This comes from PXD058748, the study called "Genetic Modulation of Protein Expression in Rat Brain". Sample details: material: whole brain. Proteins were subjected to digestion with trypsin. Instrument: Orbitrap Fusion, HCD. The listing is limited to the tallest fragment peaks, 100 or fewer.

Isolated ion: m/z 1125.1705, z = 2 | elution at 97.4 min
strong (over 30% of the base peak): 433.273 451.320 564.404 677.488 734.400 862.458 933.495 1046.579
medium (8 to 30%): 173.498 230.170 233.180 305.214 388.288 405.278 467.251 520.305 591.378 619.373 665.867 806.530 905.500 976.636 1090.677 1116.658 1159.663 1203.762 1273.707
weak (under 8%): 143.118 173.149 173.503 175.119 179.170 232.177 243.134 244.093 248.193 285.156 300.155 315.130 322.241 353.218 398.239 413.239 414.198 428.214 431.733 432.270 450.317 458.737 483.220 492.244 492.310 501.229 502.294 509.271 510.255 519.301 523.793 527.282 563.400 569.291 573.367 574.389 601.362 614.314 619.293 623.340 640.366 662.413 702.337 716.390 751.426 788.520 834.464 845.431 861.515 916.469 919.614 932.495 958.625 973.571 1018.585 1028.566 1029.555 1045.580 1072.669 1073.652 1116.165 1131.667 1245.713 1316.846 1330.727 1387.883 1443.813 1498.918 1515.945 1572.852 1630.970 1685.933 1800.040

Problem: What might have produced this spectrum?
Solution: [TMTpro]-QSVDQALLNGLELLK[TMTpro]
Estimated confidence: near certain, 99%

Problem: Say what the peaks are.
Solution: y1 (451.320); y2 (564.404); y3 (677.488); y4 (806.530); y5 (919.614); y6 (976.636); y7 (1090.677); y8 (1203.762); y9 (1316.846); y10 (1387.883); y11 (1515.945); y12 (1630.970); b1 (433.273); b2 (520.305); b3 (619.373); b4 (734.400); b5 (862.458); b6 (933.495); b7 (1046.579); b8 (1159.663); b9 (1273.707); b10 (1330.727); b11 (1443.813); b12 (1572.852); b13 (1685.933); y4-H2O (788.520); y6-H2O (958.625); y7-H2O (1072.669); y7-NH3 (1073.652); y11-NH3 (1498.918); y14-NH3 (1800.040); b2-H2O (502.294); b3-H2O (601.362); b4-H2O (716.390); b5-NH3 (845.431); b6-NH3 (916.469); b7-H2O (1028.566); b7-NH3 (1029.555); a1 (405.278); a2 (492.310); a3 (591.378); a5 (834.464); a6 (905.500); a7 (1018.585); a8 (1131.667); a9 (1245.713); prec-H2O²⁺ (1116.165); prec-NH3²⁺ (1116.658); LE internal (243.134); DQ internal (244.093); LNG internal (285.156); GLE internal (300.155); DQA internal (315.130); LLNG internal (398.239); GLEL internal (413.239); VDQA internal (414.198); DQAL internal (428.214); tag ion (305.214)

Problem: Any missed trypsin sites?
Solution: None present.

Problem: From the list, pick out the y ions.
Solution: y1, y2, y3, y4, y5, y6, y7, y8, y9, y10, y11 and y12.

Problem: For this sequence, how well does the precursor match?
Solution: Calculated m/z 1125.1717 implies an error of -1.0 ppm.